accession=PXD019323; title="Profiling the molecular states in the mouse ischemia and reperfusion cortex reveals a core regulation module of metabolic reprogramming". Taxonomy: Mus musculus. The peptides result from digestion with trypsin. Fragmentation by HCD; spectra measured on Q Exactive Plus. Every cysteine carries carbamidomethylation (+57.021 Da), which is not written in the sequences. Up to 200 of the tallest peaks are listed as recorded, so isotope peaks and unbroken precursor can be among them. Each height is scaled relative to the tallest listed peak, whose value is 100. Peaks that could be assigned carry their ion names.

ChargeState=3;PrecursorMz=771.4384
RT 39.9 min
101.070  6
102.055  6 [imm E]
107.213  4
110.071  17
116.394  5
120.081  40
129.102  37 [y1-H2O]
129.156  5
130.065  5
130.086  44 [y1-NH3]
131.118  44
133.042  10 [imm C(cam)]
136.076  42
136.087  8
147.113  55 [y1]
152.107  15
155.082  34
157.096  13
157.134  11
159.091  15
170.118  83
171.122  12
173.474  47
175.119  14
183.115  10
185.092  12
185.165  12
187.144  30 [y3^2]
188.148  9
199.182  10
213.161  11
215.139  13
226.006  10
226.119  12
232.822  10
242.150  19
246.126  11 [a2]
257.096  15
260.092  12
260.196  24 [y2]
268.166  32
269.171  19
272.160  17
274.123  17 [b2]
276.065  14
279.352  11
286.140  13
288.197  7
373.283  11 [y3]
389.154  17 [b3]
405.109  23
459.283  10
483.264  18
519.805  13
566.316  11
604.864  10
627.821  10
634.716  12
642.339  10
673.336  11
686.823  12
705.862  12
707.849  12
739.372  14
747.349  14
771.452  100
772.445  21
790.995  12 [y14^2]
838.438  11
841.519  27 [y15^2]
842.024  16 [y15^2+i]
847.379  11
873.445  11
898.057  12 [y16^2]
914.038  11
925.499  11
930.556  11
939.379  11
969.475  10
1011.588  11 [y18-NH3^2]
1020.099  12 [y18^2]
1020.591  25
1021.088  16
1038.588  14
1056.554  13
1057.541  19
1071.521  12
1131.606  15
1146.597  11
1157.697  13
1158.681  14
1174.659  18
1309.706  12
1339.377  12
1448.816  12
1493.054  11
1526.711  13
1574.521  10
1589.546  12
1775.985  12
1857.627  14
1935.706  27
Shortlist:
1) ICDEITGRVPEK[hydroxyisobutyryl]ALGITLIK [speculative]